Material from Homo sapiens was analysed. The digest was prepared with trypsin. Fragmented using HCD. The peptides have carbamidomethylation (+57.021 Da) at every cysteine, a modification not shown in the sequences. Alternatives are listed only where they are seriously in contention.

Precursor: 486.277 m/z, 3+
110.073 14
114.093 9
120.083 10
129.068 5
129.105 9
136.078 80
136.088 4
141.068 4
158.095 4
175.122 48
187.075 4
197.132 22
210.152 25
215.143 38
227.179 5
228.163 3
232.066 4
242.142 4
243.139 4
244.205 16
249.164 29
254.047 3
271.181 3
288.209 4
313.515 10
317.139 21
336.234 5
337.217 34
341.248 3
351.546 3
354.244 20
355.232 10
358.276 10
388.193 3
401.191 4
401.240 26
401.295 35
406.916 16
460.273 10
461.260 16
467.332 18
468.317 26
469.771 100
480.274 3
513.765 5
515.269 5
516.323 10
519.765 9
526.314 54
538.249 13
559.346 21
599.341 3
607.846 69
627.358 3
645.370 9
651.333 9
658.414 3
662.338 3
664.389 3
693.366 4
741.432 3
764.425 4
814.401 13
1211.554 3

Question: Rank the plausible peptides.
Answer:
1. ELYIHRIGRSGR	very strong

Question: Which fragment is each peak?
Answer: 110.073 imm. H; 136.078 imm. Y; 158.095 y1-NH3+; 175.122 y1+; 215.143 a2+; 243.139 b2+; 388.193 b3-H2O+; 401.240 y7++; 461.260 y8-NH3++; 469.771 y8++; 480.274 parent-H2O+++; 515.269 y5-NH3+; 526.314 y9++; 599.341 y10-NH3++; 607.846 y10++; 627.358 y6-H2O+; 645.370 y6+; 664.389 y11++

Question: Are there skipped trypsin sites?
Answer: The enzyme failed to cut after R6 and R9, giving a count of 2.